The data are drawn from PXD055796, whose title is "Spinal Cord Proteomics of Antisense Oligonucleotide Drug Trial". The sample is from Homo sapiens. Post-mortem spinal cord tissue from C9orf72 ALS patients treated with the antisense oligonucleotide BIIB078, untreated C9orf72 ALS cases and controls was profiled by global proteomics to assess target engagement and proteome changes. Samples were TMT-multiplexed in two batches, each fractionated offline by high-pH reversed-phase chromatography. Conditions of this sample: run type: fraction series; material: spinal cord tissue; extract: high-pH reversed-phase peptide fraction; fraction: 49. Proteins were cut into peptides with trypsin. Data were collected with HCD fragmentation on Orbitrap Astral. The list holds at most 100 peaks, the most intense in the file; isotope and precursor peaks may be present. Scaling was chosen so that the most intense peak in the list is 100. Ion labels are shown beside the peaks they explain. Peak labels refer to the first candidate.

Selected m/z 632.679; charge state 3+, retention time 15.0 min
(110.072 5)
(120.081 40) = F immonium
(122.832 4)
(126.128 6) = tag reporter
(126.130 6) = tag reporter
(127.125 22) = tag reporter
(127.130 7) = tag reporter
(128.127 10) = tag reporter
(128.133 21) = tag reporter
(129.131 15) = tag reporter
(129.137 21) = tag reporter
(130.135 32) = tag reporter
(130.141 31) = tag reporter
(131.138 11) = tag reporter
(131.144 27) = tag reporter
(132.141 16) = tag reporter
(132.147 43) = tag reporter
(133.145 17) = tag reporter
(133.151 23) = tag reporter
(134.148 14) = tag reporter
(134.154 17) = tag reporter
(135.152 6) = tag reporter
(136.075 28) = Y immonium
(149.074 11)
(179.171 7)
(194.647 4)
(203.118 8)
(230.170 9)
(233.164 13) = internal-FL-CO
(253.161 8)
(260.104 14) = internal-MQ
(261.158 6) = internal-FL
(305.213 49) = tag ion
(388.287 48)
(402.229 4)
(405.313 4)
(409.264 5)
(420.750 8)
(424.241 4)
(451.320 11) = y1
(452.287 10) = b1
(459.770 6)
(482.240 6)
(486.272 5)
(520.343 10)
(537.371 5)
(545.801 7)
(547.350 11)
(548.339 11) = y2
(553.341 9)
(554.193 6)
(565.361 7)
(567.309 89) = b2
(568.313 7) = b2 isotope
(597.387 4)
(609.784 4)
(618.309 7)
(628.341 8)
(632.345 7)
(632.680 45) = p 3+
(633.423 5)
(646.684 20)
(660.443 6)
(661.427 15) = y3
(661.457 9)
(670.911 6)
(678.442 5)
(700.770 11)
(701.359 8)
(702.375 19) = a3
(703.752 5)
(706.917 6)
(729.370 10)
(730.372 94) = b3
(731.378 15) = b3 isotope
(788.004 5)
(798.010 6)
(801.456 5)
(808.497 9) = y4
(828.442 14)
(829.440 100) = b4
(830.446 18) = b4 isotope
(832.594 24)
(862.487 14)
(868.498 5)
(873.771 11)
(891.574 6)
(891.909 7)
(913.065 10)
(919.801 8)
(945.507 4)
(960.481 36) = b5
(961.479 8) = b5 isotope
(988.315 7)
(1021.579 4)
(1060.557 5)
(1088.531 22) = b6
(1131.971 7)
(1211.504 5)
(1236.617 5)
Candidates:
1) [TMTpro]-FDYVMQFLN[Ammonia-loss]K[TMTpro] (confidence 0.60)
Neutral mass: 1895.015 Da